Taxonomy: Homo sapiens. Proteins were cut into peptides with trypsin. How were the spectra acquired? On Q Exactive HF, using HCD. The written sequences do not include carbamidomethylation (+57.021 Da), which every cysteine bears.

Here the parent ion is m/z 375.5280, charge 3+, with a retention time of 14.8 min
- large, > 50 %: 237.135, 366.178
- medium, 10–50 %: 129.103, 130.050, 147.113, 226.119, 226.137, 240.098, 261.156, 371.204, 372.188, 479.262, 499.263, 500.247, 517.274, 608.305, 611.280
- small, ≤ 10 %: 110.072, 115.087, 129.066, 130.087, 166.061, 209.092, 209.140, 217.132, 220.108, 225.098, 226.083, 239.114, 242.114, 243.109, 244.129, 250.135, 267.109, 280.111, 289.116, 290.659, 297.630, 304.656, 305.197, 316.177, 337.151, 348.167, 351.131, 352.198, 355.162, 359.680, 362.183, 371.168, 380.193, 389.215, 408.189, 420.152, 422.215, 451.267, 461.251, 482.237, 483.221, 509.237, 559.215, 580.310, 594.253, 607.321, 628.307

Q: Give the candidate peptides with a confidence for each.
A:
* VHELEQQNK, 99%

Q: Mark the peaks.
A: 366.178: b3, 237.135: b2, 479.262: b4, 500.247: y4-NH3, 129.103: y1-H2O, 372.188: y3-NH3, 261.156: y2, 371.204: y3-H2O, 608.305: b5, 147.113: y1, 517.274: y4, 499.263: y4-H2O, 389.215: y3, 267.109: int HE, 244.129: y2-NH3, 110.072: imm. H, 130.087: y1-NH3, 451.267: a4, 209.140: a2, 628.307: y5-H2O, 362.183: int HEL-H2O, 348.167: b3-H2O, 380.193: int HEL, 509.237: int HELE, 239.114: int HE-CO, 243.109: int QN, 461.251: b4-H2O, 304.656: b5++, 359.680: b6-H2O++, 580.310: a5, 371.168: int QQN

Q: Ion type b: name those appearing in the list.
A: b2, b3, b4 and b5.

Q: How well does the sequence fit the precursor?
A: Using the theoretical m/z of 375.5280, one obtains an error of 0.0 ppm.